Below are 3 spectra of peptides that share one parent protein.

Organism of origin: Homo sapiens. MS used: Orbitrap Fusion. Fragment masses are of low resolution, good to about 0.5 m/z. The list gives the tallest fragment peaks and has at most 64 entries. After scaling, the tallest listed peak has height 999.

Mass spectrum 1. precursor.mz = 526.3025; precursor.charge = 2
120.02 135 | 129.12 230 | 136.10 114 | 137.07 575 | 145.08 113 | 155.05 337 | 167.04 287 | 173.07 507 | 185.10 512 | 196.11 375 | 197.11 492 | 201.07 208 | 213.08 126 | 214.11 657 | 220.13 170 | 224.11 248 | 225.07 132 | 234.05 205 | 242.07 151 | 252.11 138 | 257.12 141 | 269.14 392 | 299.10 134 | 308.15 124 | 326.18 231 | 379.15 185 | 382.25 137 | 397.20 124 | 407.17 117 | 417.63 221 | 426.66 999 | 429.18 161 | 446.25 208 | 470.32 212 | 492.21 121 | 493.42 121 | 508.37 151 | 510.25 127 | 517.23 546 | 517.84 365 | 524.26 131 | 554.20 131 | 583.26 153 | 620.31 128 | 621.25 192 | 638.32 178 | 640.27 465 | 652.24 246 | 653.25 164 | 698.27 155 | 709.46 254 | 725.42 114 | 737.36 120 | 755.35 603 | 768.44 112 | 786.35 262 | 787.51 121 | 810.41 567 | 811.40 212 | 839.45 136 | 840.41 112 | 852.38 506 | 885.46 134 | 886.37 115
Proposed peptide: QITAQQINK(+8)
Chance of being right: 0.99
Labelled peaks:
120.02 135 = ? | 129.12 230 = ? | 136.10 114 = ? | 137.07 575 = y1-H2O | 145.08 113 = ? | 155.05 337 = y1 | 167.04 287 = ? | 173.07 507 = ? | 185.10 512 = ? | 196.11 375 = ? | 197.11 492 = ? | 201.07 208 = ? | 213.08 126 = ? | 214.11 657 = a2 | 220.13 170 = ? | 224.11 248 = b2-H2O | 225.07 132 = ? | 234.05 205 = ? | 242.07 151 = b2 | 252.11 138 = y2-NH3 | 257.12 141 = ? | 269.14 392 = y2 | 299.10 134 = ? | 308.15 124 = ? | 326.18 231 = b3-NH3 | 379.15 185 = ? | 382.25 137 = y3 | 397.20 124 = ? | 407.17 117 = ? | 417.63 221 = ? | 426.66 999 = ? | 429.18 161 = ? | 446.25 208 = ? | 470.32 212 = ? | 492.21 121 = ? | 493.42 121 = ? | 508.37 151 = ? | 510.25 127 = y4 | 517.23 546 = prec-H2O++ | 517.84 365 = ? | 524.26 131 = b5-H2O | 554.20 131 = ? | 583.26 153 = ? | 620.31 128 = ? | 621.25 192 = ? | 638.32 178 = y5 | 640.27 465 = ? | 652.24 246 = b6-H2O | 653.25 164 = ? | 698.27 155 = ? | 709.46 254 = y6 | 725.42 114 = ? | 737.36 120 = ? | 755.35 603 = ? | 768.44 112 = ? | 786.35 262 = ? | 787.51 121 = ? | 810.41 567 = y7 | 811.40 212 = y7 iso1 | 839.45 136 = ? | 840.41 112 = ? | 852.38 506 = ? | 885.46 134 = ? | 886.37 115 = ?

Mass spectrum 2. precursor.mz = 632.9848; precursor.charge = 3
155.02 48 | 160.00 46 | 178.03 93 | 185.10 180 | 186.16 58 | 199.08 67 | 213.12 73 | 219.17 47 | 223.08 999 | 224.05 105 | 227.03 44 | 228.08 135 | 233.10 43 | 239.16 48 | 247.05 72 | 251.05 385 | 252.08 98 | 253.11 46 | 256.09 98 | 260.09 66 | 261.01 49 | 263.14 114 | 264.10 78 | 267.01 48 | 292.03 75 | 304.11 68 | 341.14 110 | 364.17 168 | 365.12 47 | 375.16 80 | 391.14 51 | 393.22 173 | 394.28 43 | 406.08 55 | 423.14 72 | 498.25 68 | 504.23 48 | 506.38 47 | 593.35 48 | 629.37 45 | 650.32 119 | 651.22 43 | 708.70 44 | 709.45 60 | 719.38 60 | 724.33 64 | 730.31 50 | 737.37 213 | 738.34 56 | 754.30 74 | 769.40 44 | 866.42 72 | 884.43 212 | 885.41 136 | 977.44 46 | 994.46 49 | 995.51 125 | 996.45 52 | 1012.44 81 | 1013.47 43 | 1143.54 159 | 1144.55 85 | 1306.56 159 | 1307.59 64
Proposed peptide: SYLVQYMQFSGSLHTK(+8)
Chance of being right: 0.99
Labelled peaks:
155.02 48 = y1 | 160.00 46 = ? | 178.03 93 = ? | 185.10 180 = ? | 186.16 58 = ? | 199.08 67 = ? | 213.12 73 = ? | 219.17 47 = ? | 223.08 999 = a2 | 224.05 105 = ? | 227.03 44 = ? | 228.08 135 = ? | 233.10 43 = b2-H2O | 239.16 48 = y2-NH3 | 247.05 72 = ? | 251.05 385 = b2 | 252.08 98 = ? | 253.11 46 = ? | 256.09 98 = y2 | 260.09 66 = ? | 261.01 49 = ? | 263.14 114 = ? | 264.10 78 = ? | 267.01 48 = ? | 292.03 75 = ? | 304.11 68 = ? | 341.14 110 = ? | 364.17 168 = b3 | 365.12 47 = b3 iso1 | 375.16 80 = y3-H2O | 391.14 51 = ? | 393.22 173 = y3 | 394.28 43 = y3 iso1 | 406.08 55 = ? | 423.14 72 = ? | 498.25 68 = ? | 504.23 48 = ? | 506.38 47 = ? | 593.35 48 = y5 | 629.37 45 = ? | 650.32 119 = y6 | 651.22 43 = y6 iso1 | 708.70 44 = ? | 709.45 60 = ? | 719.38 60 = y7-H2O | 724.33 64 = ? | 730.31 50 = ? | 737.37 213 = y7 | 738.34 56 = y7 iso1 | 754.30 74 = b6 | 769.40 44 = ? | 866.42 72 = y8-H2O | 884.43 212 = y8 | 885.41 136 = ? | 977.44 46 = ? | 994.46 49 = y9-H2O | 995.51 125 = y9-NH3 or b8-H2O | 996.45 52 = ? | 1012.44 81 = y9 | 1013.47 43 = b8 | 1143.54 159 = y10 | 1144.55 85 = y10 iso1 | 1306.56 159 = y11 | 1307.59 64 = y11 iso1

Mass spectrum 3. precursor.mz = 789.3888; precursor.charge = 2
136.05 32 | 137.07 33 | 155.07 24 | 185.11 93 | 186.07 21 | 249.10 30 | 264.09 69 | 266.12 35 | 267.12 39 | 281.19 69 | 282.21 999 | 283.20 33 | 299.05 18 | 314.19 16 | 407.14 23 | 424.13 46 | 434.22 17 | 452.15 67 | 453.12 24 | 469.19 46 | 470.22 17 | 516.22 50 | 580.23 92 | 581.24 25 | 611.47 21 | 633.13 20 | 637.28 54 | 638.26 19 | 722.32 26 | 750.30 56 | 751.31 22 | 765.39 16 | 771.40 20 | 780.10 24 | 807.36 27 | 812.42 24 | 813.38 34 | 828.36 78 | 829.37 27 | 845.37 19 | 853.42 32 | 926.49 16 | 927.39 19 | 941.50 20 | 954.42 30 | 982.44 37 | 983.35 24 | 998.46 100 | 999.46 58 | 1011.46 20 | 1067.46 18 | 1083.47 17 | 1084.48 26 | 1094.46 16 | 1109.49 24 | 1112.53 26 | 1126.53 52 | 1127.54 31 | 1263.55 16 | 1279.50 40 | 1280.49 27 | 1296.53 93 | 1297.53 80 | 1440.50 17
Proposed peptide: ANEHQGIGFLNDPR(+10)
Chance of being right: 0.99
Labelled peaks:
136.05 32 = ? | 137.07 33 = ? | 155.07 24 = ? | 185.11 93 = y1 | 186.07 21 = b2 | 249.10 30 = ? | 264.09 69 = y2-H2O | 266.12 35 = ? | 267.12 39 = ? | 281.19 69 = ? | 282.21 999 = y2 | 283.20 33 = ? | 299.05 18 = ? | 314.19 16 = ? | 407.14 23 = ? | 424.13 46 = a4 | 434.22 17 = ? | 452.15 67 = b4 | 453.12 24 = b4 iso1 | 469.19 46 = ? | 470.22 17 = ? | 516.22 50 = ? | 580.23 92 = b5 | 581.24 25 = b5 iso1 | 611.47 21 = ? | 633.13 20 = ? | 637.28 54 = b6 | 638.26 19 = b6 iso1 | 722.32 26 = a7 | 750.30 56 = b7 | 751.31 22 = b7 iso1 | 765.39 16 = ? | 771.40 20 = y6 | 780.10 24 = ? | 807.36 27 = b8 | 812.42 24 = ? | 813.38 34 = ? | 828.36 78 = y7 | 829.37 27 = y7 iso1 | 845.37 19 = ? | 853.42 32 = ? | 926.49 16 = ? | 927.39 19 = ? | 941.50 20 = ? | 954.42 30 = b9 | 982.44 37 = ? | 983.35 24 = ? | 998.46 100 = y9 | 999.46 58 = y9 iso1 | 1011.46 20 = ? | 1067.46 18 = b10 | 1083.47 17 = ? | 1084.48 26 = ? | 1094.46 16 = ? | 1109.49 24 = y10-NH3 | 1112.53 26 = ? | 1126.53 52 = y10 | 1127.54 31 = y10 iso1 | 1263.55 16 = ? | 1279.50 40 = b12-NH3 | 1280.49 27 = b12-NH3 iso1 | 1296.53 93 = b12 | 1297.53 80 = b12 iso1 | 1440.50 17 = ?

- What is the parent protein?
  Regulator of nonsense transcripts 1 (UPF1, Q92900).

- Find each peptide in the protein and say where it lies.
  QITAQQINK (256-264), SYLVQYMQFSGSLHTK (812-827), ANEHQGIGFLNDPR (855-868).

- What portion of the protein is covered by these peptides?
  Together they cover 39 out of 1129 residues (3%).